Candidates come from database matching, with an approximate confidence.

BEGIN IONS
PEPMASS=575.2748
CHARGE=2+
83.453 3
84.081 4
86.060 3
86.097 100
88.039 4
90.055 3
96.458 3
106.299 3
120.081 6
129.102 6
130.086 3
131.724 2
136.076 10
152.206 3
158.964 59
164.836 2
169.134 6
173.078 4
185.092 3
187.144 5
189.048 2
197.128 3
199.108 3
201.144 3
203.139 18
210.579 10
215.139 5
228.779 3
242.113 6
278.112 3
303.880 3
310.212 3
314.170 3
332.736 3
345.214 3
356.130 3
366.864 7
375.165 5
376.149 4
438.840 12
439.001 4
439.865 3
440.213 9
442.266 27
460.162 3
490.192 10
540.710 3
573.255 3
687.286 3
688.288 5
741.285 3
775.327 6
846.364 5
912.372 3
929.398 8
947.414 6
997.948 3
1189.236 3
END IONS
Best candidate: DPYNPTSATLA [near certain]
PTMs: none | Calculated mass: 1148.5350 Da | Bond coverage: 7 of 10 | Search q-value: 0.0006 | Source protein: dolichyl-phosphooligosaccharide-protein glycotransferase (NVIE_025270, A0A060HUN4) | Position in protein: 732-742 | Species: Nitrososphaera viennensis
Explained peaks: 86.097 = immonium L/I | 88.039 = a(1) | 90.055 = y(1) | 136.076 = immonium Y | 185.092 = a(2) | 187.144 = TL-CO internal | 197.128 = TL-H2O internal | 199.108 = PT internal | 203.139 = y(2) | 215.139 = TL internal | 278.112 = YN internal | 375.165 = PYN internal | 376.149 = b(3) | 490.192 = b(4) | 688.288 = b(6) | 775.327 = b(7) | 846.364 = b(8) | 929.398 = b(9)-H2O | 947.414 = b(9)

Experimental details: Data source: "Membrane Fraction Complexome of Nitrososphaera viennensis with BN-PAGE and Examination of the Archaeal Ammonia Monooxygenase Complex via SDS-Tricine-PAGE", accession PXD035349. The sample was taken from Nitrososphaera viennensis EN76. Membrane fractions were isolated by ultracentrifugation, solubilised with DDM and separated by 3-12% BN-PAGE or 15% SDS-Tricine-PAGE. Gel bands were reduced, alkylated and digested with trypsin, chymotrypsin or GluC, then desalted on C18 StageTips. Analysis by nanoLC-MS/MS on a Q Exactive HF-X with HCD. Sample conditions: strain: EN76; material: membrane fraction; medium: freshwater medium with ammonium chloride and pyruvate; setting: continuous bioreactor culture; extract: n-dodecyl-beta-D-maltoside solubilised membrane proteins, gel bands. The digesting enzyme was trypsin. Fragments with a clear isotope pattern were recalculated as singly charged ions.